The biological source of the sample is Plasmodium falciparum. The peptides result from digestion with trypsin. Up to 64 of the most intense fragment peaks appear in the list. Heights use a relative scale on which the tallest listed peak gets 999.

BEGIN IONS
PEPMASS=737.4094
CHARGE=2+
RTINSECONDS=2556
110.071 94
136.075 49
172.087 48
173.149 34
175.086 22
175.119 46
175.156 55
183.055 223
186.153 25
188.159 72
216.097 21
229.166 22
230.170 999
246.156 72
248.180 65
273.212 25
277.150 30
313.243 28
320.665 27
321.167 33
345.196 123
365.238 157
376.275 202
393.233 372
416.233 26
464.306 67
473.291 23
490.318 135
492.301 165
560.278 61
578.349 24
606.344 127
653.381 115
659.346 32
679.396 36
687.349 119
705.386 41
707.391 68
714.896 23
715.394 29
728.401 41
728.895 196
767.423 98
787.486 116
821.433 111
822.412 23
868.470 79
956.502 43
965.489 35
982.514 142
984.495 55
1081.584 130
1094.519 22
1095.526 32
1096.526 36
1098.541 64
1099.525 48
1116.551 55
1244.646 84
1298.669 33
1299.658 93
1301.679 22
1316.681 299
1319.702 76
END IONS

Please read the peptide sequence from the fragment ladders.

The precursor, m/z 737.4094 with charge state 2+, has neutral mass 1472.804 Da.

y ladder as read from the C-terminus, with water plus a proton (19.018) as the base:
y1 376.275: +357.257 = K(+229.16)
y2 490.318: +114.043 = N
y3 653.381: +163.063 = Y
y4 767.423: +114.042 = N
y5 868.470: +101.047 = T
y6 982.514: +114.044 = N
y7 1081.584: +99.070 = V
From the final y ion to the full peptide (MH+): 392.23 = Y with the terminal +229.16

In the b series, reading runs from the N-terminus and begins at a proton (1.007):
b1 393.233: +392.226 = Y with the terminal +229.16
b2 492.301: +99.068 = V
b3 606.344: +114.043 = N
b4 707.391: +101.047 = T
b5 821.433: +114.042 = N
b6 984.495: +163.062 = Y
b7 1098.541: +114.046 = N
Delta mass, final b ion to full peptide (MH+ minus water): 357.26 = K(+229.16)

It matches (+229.16)-YVNTNYNK(+229.16), which is 1472.803 Da by calculation.

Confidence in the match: very strong
Fragment assignments: y1 +K(+229.16) = 376.275; y2 +N = 490.318; y3 +Y = 653.381; y4 +N = 767.423; y5 +T = 868.470; y6 +N = 982.514; y7 +V = 1081.584; b1 +(+229.16)-Y = 393.233; b2 +V = 492.301; b3 +N = 606.344; b4 +T = 707.391; b5 +N = 821.433; b6 +Y = 984.495; b7 +N = 1098.541; y2-NH3 = 473.291; y6-NH3 = 965.489; a1 = 365.238; a2 = 464.306; a3 = 578.349; a4 = 679.396; a6 = 956.502; prec-H2O(2+) = 728.401; prec-NH3(2+) = 728.895; internal NT = 216.097; imm. Y = 136.075; whole tag = 230.170